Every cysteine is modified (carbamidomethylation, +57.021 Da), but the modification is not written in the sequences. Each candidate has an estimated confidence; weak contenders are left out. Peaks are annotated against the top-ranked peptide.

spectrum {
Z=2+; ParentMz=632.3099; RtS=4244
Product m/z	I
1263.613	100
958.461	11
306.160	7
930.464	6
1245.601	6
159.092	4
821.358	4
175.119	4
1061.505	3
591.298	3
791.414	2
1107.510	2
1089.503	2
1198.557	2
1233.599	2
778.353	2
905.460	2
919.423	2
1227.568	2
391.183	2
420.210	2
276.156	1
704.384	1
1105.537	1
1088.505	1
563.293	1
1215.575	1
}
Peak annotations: 175.12 [y1], 306.16 [y2], 1105.54 [y10], 958.46 [b10], 1089.50 [b11], 821.36 [y7-NH3], 930.46 [a10], 1061.51 [a11], 1263.61 [precursor]
Sequences that fit: {"ASGPLPNLGEMR with a sodium ion in place of a proton (+21.982 Da); the site is not settled": "40%", "another sequence or form": "60%"}

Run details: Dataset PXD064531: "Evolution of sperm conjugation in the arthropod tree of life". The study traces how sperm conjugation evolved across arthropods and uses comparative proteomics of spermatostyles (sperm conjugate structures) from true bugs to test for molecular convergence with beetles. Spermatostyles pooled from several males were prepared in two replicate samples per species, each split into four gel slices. Sample conditions: organism: Cuerna striata; material: spermatostyles (pooled from several males); extract: SDS-PAGE gel slice, in-gel tryptic digest; fraction: gel slice 4. The protein sample was treated with trypsin for digestion. Measured on Orbitrap Fusion Lumos.